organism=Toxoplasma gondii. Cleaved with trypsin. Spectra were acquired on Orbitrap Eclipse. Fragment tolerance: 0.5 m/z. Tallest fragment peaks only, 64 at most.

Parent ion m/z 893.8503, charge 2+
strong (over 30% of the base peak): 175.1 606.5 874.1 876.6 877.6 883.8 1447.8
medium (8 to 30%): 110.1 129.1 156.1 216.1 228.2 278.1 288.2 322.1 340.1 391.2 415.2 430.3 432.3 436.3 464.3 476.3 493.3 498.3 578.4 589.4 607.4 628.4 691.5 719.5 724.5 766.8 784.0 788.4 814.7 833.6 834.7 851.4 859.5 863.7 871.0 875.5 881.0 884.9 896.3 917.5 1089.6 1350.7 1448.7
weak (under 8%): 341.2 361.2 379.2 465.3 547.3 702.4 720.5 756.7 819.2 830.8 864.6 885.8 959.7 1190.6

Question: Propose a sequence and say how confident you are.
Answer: SDHPC[Carbamidomethyl]TGDEC[Carbamidomethyl]PVPC[Carbamidomethyl]R (0.99)

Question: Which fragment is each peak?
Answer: 432.3 [y3]; 628.4 [y5]; 788.4 [y6]; 917.5 [y7]; 1089.6 [y9]; 1190.6 [y10]; 1350.7 [y11]; 1447.8 [y12]; 724.5 [y12²⁺]; 340.1 [b3]; 415.2 [y3-NH3]; 784.0 [y13-H2O²⁺]; 322.1 [b3-H2O]; 175.1 [y1 or a2]; 110.1 [imm. H]; 1448.7 [y12 isotope]

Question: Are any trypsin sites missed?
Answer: No missed cleavages.